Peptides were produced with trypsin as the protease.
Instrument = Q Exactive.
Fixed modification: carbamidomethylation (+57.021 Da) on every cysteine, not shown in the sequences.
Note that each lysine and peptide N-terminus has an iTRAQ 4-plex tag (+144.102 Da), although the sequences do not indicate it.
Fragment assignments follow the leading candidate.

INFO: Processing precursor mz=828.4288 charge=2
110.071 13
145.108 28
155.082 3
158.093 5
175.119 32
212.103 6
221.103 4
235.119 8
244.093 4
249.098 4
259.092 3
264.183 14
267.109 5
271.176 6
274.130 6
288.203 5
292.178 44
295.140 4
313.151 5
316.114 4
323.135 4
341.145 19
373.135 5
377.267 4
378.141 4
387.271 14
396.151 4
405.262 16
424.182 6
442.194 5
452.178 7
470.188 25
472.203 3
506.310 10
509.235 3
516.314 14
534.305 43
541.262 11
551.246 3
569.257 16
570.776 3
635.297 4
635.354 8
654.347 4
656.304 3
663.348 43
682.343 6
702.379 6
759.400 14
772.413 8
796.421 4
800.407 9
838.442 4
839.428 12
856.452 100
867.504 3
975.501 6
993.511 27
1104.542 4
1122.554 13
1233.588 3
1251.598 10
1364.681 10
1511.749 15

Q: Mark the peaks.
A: {"175.119": "y(1)", "288.203": "y(2)", "387.271": "y(3)", "516.314": "y(4)", "702.379": "y(6)", "759.400": "y(7)", "856.452": "y(8)", "993.511": "y(9)", "1122.554": "y(10)", "1251.598": "y(11)", "1364.681": "y(12)", "292.178": "b(1)", "405.262": "b(2)", "534.305": "b(3)", "663.348": "b(4)", "800.407": "b(5)", "570.776": "b(9)(2+)", "635.297": "b(10)(2+)", "158.093": "y(1)-17", "271.176": "y(2)-17", "838.442": "y(8)-18", "839.428": "y(8)-17", "975.501": "y(9)-18", "1104.542": "y(10)-18", "1233.588": "y(11)-18", "264.183": "a(1)", "377.267": "a(2)", "506.310": "a(3)", "635.354": "a(4)", "772.413": "a(5)", "155.082": "internal PG", "212.103": "internal PGG", "235.119": "internal HP", "244.093": "internal GGE", "249.098": "internal EH-18", "259.092": "internal EE", "267.109": "internal EH", "316.114": "internal GEE", "341.145": "internal PGGE", "373.135": "internal GGEE", "378.141": "internal EEH-18", "396.151": "internal EEH", "470.188": "internal PGGEE", "509.235": "internal LEEH", "569.257": "internal PGGEEV", "110.071": "immonium H", "145.108": "intact tag"}

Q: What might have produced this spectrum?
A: FLEEHPGGEEVLR - 0.99

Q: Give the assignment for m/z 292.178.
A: That's b(1) at m/z 292.178, in other words the first residue (F), charge 1+.